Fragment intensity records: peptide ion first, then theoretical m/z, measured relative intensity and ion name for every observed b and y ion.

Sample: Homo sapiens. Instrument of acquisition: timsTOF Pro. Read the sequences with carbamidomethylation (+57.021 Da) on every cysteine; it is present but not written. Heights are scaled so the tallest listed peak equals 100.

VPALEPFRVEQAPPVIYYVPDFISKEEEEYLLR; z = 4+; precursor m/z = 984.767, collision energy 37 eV
  268.17 / 52% (b(3))
  510.29 / 75% (b(5))
  633.85 / 81% (b(11) 2+)
  669.36 / 91% (b(12) 2+)
  766.42 / 100% (b(14) 2+)
  884.44 / 37% (y(14) 2+)
  910.51 / 36% (b(8))
  1015.51 / 77% (y(16) 2+)
  1035.56 / 71% (b(18) 2+)
  1097.04 / 70% (y(17) 2+)
  1153.58 / 25% (y(18) 2+)
  1300.17 / 44% (y(21) 2+)
  1337.72 / 43% (b(12))

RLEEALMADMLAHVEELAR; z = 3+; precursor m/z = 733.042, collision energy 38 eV
  359.24 / 22% (y(3))
  399.24 / 29% (b(3))
  422.22 / 30% (b(7) 2+)
  427.23 / 30% (y(7) 2+)
  462.75 / 20% (y(8) 2+)
  488.28 / 18% (y(4))
  515.26 / 29% (b(9) 2+)
  519.29 / 49% (y(9) 2+)
  580.78 / 35% (b(10) 2+)
  584.81 / 24% (y(10) 2+)
  599.31 / 30% (b(5))
  617.33 / 55% (y(5))
  642.32 / 23% (y(11) 2+)
  677.84 / 27% (y(12) 2+)
  712.40 / 80% (b(6))
  716.39 / 100% (y(6))
  741.37 / 29% (b(13) 2+)
  790.90 / 28% (b(14) 2+)
  843.44 / 19% (b(7))
  853.45 / 61% (y(7))
  855.42 / 23% (b(15) 2+)
  914.48 / 20% (b(8))
  919.94 / 22% (b(16) 2+)
  924.49 / 27% (y(8))
  976.48 / 30% (b(17) 2+)
  1029.50 / 25% (b(9))
  1037.57 / 18% (y(9))
  1160.54 / 24% (b(10))
  1273.63 / 26% (b(11))
  1283.64 / 20% (y(11))
  1344.67 / 17% (b(12))

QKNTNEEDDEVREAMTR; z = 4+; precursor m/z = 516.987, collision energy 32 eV
  371.20 / 44% (b(3))
  407.21 / 33% (y(3))
  431.73 / 45% (y(7) 2+)
  472.25 / 39% (b(4))
  496.25 / 96% (y(8) 2+)
  553.77 / 80% (y(9) 2+)
  586.29 / 35% (b(5))
  607.29 / 83% (y(5))
  611.28 / 60% (y(10) 2+)
  675.80 / 100% (y(11) 2+)
  740.32 / 92% (y(12) 2+)
  844.38 / 25% (b(7))

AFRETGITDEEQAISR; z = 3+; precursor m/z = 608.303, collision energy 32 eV
  262.15 / 49% (y(2))
  375.21 / 35% (b(3))
  375.24 / 84% (y(3))
  446.27 / 47% (y(4))
  574.33 / 12% (y(5))
  605.30 / 39% (b(5))
  662.33 / 100% (b(6))
  703.37 / 62% (y(6))
  775.41 / 47% (b(7))
  832.42 / 17% (y(7))
  876.43 / 19% (y(15) 2+)
  876.46 / 48% (b(8))
  947.44 / 46% (y(8))
  991.48 / 41% (b(9))
  1048.49 / 27% (y(9))
  1120.53 / 28% (b(10))

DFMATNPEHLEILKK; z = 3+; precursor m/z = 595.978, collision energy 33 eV
  275.21 / 75% (y(2))
  388.29 / 57% (y(3))
  505.31 / 53% (y(8) 2+)
  553.83 / 100% (y(9) 2+)
  630.42 / 58% (y(5))
  661.38 / 59% (y(11) 2+)
  696.90 / 69% (y(12) 2+)
  762.42 / 58% (y(13) 2+)
  1009.60 / 24% (y(8))
  1106.66 / 52% (y(9))

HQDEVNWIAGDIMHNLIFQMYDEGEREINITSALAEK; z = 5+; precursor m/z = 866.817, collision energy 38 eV
  276.16 / 29% (y(2))
  455.20 / 30% (b(7) 2+)
  510.19 / 29% (b(4))
  531.31 / 17% (y(5))
  609.26 / 19% (b(5))
  618.35 / 22% (y(6))
  672.88 / 29% (y(12) 2+)
  719.39 / 33% (y(7))
  723.31 / 100% (b(6))
  765.91 / 33% (y(14) 2+)
  830.43 / 24% (y(15) 2+)
  880.89 / 20% (b(15) 2+)
  887.94 / 57% (y(16) 2+)
  909.38 / 35% (b(7))
  937.44 / 31% (b(16) 2+)
  946.52 / 26% (y(9))
  969.48 / 43% (y(17) 2+)
  993.98 / 33% (b(17) 2+)
  1022.47 / 16% (b(8))
  1035.00 / 40% (y(18) 2+)
  1059.60 / 26% (y(10))
  1067.51 / 51% (b(18) 2+)
  1093.51 / 3% (b(9))
  1099.03 / 67% (y(19) 2+)
  1131.54 / 16% (b(19) 2+)
  1172.56 / 33% (y(20) 2+)
  1197.06 / 24% (b(20) 2+)
  1265.55 / 14% (b(11))

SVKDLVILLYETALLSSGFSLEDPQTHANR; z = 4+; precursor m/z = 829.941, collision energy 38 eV
  289.16 / 41% (y(2))
  315.20 / 18% (b(3))
  360.20 / 17% (y(3))
  378.24 / 42% (b(7) 2+)
  412.21 / 24% (y(7) 2+)
  430.23 / 14% (b(4))
  434.78 / 21% (b(8) 2+)
  491.32 / 59% (b(9) 2+)
  497.26 / 39% (y(4))
  534.25 / 25% (y(9) 2+)
  543.31 / 14% (b(5))
  572.85 / 24% (b(10) 2+)
  590.79 / 26% (y(10) 2+)
  598.31 / 48% (y(5))
  634.30 / 26% (y(11) 2+)
  637.37 / 41% (b(11) 2+)
  642.38 / 39% (b(6))
  687.90 / 23% (b(12) 2+)
  707.84 / 30% (y(12) 2+)
  723.42 / 26% (b(13) 2+)
  726.36 / 14% (y(6))
  736.35 / 60% (y(13) 2+)
  755.47 / 57% (b(7))
  779.87 / 40% (y(14) 2+)
  779.96 / 17% (b(14) 2+)
  823.38 / 69% (y(15) 2+)
  823.42 / 100% (y(7))
  836.50 / 4% (b(15) 2+)
  868.55 / 98% (b(8))
  879.92 / 44% (y(16) 2+)
  880.02 / 36% (b(16) 2+)
  936.47 / 66% (y(17) 2+)
  938.44 / 29% (y(8))
  971.98 / 36% (y(18) 2+)
  981.63 / 4% (b(9))
  1022.51 / 32% (y(19) 2+)
  1067.49 / 6% (y(9))
  1087.03 / 25% (y(20) 2+)
  1144.70 / 20% (b(10))
  1168.56 / 9% (y(21) 2+)
  1180.57 / 22% (y(10))
  1190.16 / 15% (b(22) 2+)
  1225.10 / 16% (y(22) 2+)
  1247.67 / 15% (b(23) 2+)
  1267.60 / 9% (y(11))
  1273.74 / 3% (b(11))
  1374.79 / 15% (b(12))
  1410.75 / 8% (b(26) 2+)
  1471.69 / 12% (y(13))
  1501.78 / 4% (y(27) 2+)
  1558.91 / 6% (b(14))

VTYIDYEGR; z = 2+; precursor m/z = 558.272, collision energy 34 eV
  232.14 / 51% (y(2))
  524.25 / 72% (y(4))
  639.27 / 85% (y(5))
  752.36 / 77% (y(6))
  915.42 / 100% (y(7))
  1016.47 / 40% (y(8))

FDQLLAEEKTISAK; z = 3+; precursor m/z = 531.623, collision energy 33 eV
  263.10 / 62% (b(2))
  504.25 / 34% (b(4))
  519.31 / 62% (y(5))
  545.31 / 100% (y(10) 2+)
  647.41 / 32% (y(6))
  776.45 / 24% (y(7))
  905.49 / 9% (y(8))
  976.53 / 49% (y(9))
  1089.61 / 23% (y(10))

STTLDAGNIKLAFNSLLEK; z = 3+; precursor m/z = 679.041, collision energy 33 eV
  389.24 / 40% (y(3))
  403.22 / 68% (b(4))
  502.32 / 78% (y(4))
  589.28 / 62% (b(6))
  695.41 / 89% (y(12) 2+)
  703.40 / 68% (y(6))
  723.92 / 77% (y(13) 2+)
  759.44 / 83% (y(14) 2+)
  816.95 / 100% (y(15) 2+)
  850.47 / 80% (y(7))
  873.43 / 12% (b(9))
  873.49 / 52% (y(16) 2+)
  921.50 / 82% (y(8))
  924.02 / 60% (y(17) 2+)
  1034.59 / 80% (y(9))
  1162.68 / 38% (y(10))
  1275.77 / 51% (y(11))